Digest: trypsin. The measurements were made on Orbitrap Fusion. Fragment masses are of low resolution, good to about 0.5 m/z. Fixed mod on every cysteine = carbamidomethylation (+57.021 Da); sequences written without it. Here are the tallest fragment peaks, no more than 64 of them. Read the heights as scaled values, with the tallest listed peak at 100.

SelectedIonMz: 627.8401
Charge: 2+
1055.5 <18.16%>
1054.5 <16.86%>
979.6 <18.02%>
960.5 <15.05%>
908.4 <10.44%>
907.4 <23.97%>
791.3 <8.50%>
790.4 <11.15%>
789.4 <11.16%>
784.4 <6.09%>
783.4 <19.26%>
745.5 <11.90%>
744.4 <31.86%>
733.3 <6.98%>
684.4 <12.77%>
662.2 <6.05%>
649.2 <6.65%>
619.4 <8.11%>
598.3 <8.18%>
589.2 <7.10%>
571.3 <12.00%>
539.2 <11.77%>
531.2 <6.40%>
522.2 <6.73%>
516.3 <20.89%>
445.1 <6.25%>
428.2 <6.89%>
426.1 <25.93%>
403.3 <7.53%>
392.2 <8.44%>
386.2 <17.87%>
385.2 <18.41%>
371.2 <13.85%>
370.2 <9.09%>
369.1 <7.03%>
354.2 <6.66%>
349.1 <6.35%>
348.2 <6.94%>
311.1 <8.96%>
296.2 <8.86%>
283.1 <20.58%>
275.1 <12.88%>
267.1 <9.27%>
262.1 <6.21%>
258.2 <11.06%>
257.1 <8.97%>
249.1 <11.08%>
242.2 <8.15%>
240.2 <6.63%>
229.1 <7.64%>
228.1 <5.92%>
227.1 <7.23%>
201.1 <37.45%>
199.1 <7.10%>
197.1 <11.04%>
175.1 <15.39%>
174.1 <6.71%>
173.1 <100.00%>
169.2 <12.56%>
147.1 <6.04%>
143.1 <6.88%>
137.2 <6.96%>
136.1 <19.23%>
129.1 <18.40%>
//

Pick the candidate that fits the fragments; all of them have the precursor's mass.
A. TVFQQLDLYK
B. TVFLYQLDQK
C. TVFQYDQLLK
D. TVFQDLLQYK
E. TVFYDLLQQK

Option E, TVFYDLLQQK. Matched b and y fragment ions: 5 for A, 6 for B, 5 for C, 5 for D and 9 for E.

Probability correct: 99%
Assigned peaks:
  136.1 Imm-Y
  147.1 y1+
  173.1 a2+
  201.1 b2+
  257.1 y2-H2O+
  258.2 y2-NH3+
  275.1 y2+
  348.2 b3+
  385.2 y3-H2O+
  403.3 y3+
  516.3 y4+
  744.4 y6+
  745.5 y6+ iso1
  907.4 y7+
  908.4 y7+ iso1
  1054.5 y8+